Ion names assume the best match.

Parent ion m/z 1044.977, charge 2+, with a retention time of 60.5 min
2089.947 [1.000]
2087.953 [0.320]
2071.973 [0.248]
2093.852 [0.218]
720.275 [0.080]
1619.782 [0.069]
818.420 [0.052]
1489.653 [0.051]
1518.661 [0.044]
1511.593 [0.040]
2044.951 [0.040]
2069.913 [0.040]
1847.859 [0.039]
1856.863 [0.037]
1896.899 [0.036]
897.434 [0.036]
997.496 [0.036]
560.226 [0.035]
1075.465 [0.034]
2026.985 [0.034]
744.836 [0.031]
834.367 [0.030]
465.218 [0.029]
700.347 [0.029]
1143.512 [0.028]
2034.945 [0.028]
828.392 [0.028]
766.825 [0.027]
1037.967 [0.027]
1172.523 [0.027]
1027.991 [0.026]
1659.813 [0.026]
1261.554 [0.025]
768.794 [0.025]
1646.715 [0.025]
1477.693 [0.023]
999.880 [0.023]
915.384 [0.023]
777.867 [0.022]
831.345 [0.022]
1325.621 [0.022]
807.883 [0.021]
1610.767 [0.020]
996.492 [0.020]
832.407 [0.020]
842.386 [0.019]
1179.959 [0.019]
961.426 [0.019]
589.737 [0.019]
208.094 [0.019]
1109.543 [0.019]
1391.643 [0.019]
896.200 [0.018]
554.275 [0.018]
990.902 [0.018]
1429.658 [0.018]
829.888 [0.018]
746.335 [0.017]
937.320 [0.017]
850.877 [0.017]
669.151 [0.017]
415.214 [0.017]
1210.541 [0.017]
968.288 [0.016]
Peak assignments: y6 = 720.28 | y8 +QL = 961.43 | y9 +N = 1075.47 | y11 +SV = 1261.55 | y13 +EQ = 1518.66 | y14 +Q = 1646.72 | b6 = 700.35 | b7 +Q = 828.39 | b5-NH3 = 554.28 | b8-H2O = 897.43 | b9-H2O = 996.49
Peptide call: ELLSQEQSVNQLEDDGER, probable, 90%
PTMs: none
Molecular formula: C84H137N25O37
Calculated monoisotopic mass: 2087.9607 Da
Matched intensity: 10%
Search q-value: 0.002
Protein match: Envoplakin (EVPL, Q92817)
Position in protein: 275-292
Measured neutral mass: 2087.939 Da
Order taken from the database: E1-S4, S8-V9, Q11-L12, E13-R18

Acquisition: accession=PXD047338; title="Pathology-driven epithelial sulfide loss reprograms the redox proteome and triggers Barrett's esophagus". The sample was taken from Homo sapiens. The sample: material: esophageal biopsy. Enzyme used for proteolysis: trypsin. Instrument: timsTOF Pro 2.